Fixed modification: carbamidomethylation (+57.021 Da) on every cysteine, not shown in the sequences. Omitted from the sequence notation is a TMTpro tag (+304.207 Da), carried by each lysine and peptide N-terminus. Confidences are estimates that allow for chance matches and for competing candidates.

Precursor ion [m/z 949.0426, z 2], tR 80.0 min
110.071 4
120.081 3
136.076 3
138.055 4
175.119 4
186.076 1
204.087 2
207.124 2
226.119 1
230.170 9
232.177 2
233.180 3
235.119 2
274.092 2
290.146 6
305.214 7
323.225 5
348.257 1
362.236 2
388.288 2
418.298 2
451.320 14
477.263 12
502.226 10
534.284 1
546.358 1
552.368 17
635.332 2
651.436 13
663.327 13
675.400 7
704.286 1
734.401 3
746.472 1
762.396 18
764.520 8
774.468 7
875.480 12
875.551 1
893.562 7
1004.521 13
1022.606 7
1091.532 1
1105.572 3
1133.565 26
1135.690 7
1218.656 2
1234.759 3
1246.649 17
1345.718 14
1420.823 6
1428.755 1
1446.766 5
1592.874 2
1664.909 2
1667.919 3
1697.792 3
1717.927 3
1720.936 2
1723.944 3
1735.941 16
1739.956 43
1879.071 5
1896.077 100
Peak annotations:
ion	m/z
y1+	451.320
y2+	552.368
y3+	651.436
y4+	764.520
y5+	893.562
y6+	1022.606
y7+	1135.690
y8+	1234.759
y10+	1420.823
b1+	362.236
b2+	477.263
b3+	534.284
b4+	663.327
b5+	762.396
b6+	875.480
b7+	1004.521
b8+	1133.565
b9+	1246.649
b10+	1345.718
b11+	1446.766
y5-H2O+	875.551
b11-H2O+	1428.755
a4+	635.332
a5+	734.401
a8+	1105.572
a9+	1218.656
cleaved tag	305.214
Leading candidate: GDGEVLEEIVTK
Chance of being right: 99%
Modified residues: only the fixed ones
Formula: C71[13C]14H143N15[15N]4O28
Precursor mass error: +0.3 ppm
Bond coverage: 11 of 11
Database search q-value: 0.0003
Species: Rattus norvegicus
Stretches of unproven order: none

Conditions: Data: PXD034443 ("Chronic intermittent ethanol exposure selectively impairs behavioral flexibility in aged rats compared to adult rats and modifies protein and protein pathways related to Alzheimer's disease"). organism=Rattus norvegicus. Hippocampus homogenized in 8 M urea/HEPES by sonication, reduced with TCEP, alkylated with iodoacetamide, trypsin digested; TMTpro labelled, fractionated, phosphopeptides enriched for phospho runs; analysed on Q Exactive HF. The digestion used trypsin. Tandem mass spectra were obtained on Q Exactive HF.